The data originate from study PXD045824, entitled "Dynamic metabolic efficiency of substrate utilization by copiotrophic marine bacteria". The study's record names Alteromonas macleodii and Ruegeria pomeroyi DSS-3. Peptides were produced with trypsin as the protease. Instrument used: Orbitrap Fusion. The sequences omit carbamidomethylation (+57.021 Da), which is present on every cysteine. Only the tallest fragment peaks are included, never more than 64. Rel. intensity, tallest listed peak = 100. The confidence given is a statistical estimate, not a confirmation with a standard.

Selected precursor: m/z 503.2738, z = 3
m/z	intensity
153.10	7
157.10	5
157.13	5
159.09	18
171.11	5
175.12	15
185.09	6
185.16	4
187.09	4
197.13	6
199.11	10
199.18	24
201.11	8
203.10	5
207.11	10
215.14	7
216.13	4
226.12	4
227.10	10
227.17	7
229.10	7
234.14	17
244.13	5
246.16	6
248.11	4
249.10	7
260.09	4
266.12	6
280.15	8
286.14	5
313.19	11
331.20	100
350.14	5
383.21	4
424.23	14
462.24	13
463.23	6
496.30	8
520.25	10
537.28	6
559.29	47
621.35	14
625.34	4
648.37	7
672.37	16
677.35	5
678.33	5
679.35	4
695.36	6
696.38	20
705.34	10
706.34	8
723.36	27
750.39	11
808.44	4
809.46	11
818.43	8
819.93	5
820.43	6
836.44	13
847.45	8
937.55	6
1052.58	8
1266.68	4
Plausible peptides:
- QHTLGWILPMPSK, probability 0.99
Monoisotopic mass: 1506.8017 Da
Precursor mass error: -1.4 ppm
Cleavages seen: 8 of 12
Protein: Na(+)-translocating NADH-quinone reductase subunit A (nqrA, Q5LLJ1)
Position in protein: 334-346
Ion assignments: 157.10 [y3-H2O(2+)] | 159.09 [W immonium] | 171.11 [internal LG] | 185.09 [internal PS] | 197.13 [internal TL-H2O] | 201.11 [internal PM-CO] | 215.14 [internal TL] | 216.13 [y2-H2O] | 229.10 [internal PM] | 234.14 [y2] | 248.11 [b2-H2O] | 249.10 [b2-NH3] | 266.12 [b2] | 280.15 [y5(2+)] | 313.19 [y3-H2O] | 331.20 [y3] | 350.14 [b3-NH3] | 462.24 [y4] | 463.23 [b4-NH3] | 520.25 [b5-NH3] | 537.28 [b5] | 559.29 [y5] | 672.37 [y6] | 695.36 [a6] | 705.34 [b6-H2O] | 723.36 [b6] | 808.44 [a7] | 818.43 [b7-H2O] | 836.44 [b7]
Looks chimeric with: IIFSDGLDVDKIAELHAR, charge 4, m/z 503.78; its peaks: 175.12 [y1] | 227.17 [b2] | 246.16 [y2] | 383.21 [y3] | 496.30 [y4] | 625.34 [y5] | 696.38 [y6] | 809.46 [y7] | 937.55 [y8] | 1052.58 [y9] | 1266.68 [y11]